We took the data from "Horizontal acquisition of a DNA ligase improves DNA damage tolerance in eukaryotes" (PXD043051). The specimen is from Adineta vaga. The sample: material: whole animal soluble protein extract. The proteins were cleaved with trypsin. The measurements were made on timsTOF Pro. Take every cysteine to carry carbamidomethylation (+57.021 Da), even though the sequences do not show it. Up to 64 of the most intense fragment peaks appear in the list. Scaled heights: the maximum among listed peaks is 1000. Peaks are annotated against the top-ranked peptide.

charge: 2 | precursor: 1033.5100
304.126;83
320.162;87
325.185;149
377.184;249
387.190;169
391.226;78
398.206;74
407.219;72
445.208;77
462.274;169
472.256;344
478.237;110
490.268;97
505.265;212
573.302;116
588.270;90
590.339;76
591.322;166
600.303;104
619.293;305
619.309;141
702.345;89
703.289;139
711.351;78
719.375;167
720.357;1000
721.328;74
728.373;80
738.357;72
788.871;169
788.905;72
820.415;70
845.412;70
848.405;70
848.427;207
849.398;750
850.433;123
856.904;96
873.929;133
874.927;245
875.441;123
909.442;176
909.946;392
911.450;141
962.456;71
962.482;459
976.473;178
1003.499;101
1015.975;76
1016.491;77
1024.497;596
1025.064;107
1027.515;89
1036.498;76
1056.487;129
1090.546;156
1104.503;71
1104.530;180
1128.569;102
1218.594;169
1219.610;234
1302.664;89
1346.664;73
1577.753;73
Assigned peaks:
y4: 505.27
y5: 619.31
y6: 720.36
y7: 849.40
y8: 962.48
y9: 1090.55
y10: 1218.59
y12++: 738.36
y13++: 788.87
y14++: 845.41
y15++: 873.93
y16++: 909.44
b3: 320.16
b4: 377.18
b5: 490.27
b6: 591.32
b7: 719.38
b8: 848.41
b9: 976.47
b10: 1104.53
b12: 1346.66
y3-NH3: 387.19
b5-H2O: 472.26
b6-H2O: 573.30
b7-NH3: 702.35
a5: 462.27
parent-H2O++: 1024.50
int TNTQ: 445.21
Match: TFAGLTQEQQLETNTQEK (99%)
Mods: none
Monoisotopic mass: 2064.9964 Da
Precursor error: +4.4 ppm
Observed mass: 2065.005 Da
Order taken from the database: T1-F2, T15-K18